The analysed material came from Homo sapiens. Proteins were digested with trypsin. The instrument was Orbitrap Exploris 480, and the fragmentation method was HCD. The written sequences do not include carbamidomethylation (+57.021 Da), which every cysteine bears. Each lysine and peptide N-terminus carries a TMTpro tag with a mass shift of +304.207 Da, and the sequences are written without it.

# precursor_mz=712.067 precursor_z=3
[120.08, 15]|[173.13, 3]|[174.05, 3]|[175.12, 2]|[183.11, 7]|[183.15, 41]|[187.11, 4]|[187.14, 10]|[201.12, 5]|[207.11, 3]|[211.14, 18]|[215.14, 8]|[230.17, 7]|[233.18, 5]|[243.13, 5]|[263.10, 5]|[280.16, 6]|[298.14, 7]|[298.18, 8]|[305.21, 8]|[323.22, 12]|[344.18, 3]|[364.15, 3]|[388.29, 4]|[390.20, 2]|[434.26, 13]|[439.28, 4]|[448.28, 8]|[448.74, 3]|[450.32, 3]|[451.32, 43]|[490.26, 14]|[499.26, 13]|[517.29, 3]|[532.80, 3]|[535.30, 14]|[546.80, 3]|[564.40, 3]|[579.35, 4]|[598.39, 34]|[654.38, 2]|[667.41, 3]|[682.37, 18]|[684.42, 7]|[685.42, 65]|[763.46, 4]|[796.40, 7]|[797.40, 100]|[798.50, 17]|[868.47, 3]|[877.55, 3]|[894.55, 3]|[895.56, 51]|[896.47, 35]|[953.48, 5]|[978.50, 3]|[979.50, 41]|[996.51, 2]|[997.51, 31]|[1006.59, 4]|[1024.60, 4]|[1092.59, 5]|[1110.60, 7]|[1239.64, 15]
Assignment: ETFDVTLEPLSFK, very high, 99%
Molecular formula: C87[13C]14H158N16[15N]4O29
Calculated mass: 2133.1855 Da
Backbone bonds with an ion: 12 of 12
Taxon: Homo sapiens
Observed mass: 2133.179 Da
Order taken from the database: none
Peak assignments: 120.08: immonium F; 173.13: internal-VT-CO; 183.11: internal-VT-H2O; 183.15: internal-PL-CO; 187.14: internal-TL-CO; 201.12: internal-VT; 211.14: internal-PL; 215.14: internal-TL; 243.13: internal-LE; 263.10: internal-FD; 280.16: internal-PLS-H2O; 298.18: internal-PLS; 305.21: tag ion; 344.18: internal-TLE; 364.15: internal-TFD; 434.26: b1; 439.28: y5-H2O++; 448.28: y5++; 451.32: y1; 517.29: b2-H2O; 535.30: b2; 598.39: y2; 654.38: a3; 667.41: y3-H2O; 682.37: b3; 685.42: y3; 797.40: b4; 798.50: y4; 868.47: a5; 877.55: y5-H2O; 895.56: y5; 896.47: b5; 979.50: b6-H2O; 997.51: b6; 1006.59: y6-H2O; 1024.60: y6; 1092.59: b7-H2O; 1110.60: b7; 1239.64: b8